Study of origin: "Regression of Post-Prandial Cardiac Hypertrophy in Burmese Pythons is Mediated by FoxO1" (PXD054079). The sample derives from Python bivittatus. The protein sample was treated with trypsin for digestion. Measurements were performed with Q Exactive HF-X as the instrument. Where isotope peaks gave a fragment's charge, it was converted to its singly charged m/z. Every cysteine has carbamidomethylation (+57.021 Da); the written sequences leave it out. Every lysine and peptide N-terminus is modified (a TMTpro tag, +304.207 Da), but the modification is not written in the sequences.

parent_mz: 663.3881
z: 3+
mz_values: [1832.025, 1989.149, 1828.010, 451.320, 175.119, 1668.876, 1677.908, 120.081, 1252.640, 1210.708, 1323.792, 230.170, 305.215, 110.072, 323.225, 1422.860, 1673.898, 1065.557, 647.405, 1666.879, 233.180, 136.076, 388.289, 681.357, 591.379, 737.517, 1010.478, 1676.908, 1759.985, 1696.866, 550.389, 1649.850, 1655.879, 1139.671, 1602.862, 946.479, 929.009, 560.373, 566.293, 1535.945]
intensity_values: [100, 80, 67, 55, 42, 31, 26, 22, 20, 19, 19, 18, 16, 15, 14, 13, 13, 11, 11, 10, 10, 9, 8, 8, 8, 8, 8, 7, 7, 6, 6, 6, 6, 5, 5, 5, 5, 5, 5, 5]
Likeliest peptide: KWSEALVLYDR
P(correct): 99%
Runners-up: nothing close
Modifications: only the fixed ones | Chemical formula: C80[13C]14H148N18[15N]4O24 | Mass error: +1.8 ppm | Share of listed intensity explained: 21% | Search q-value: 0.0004 | Source protein: Signal recognition particle subunit SRP68 (SRP68, A0A9F2R447) | Protein positions: 476-486 | Species: Python bivittatus | Observed mass: 1987.142 Da
Fragment ions:
y1	175.12
y4	566.29
y9	1065.56
b1	737.52
b4	1139.67
b5	1210.71
b6	1323.79
b7	1422.86
b8	1535.95
immonium Y	136.08
whole tag	305.22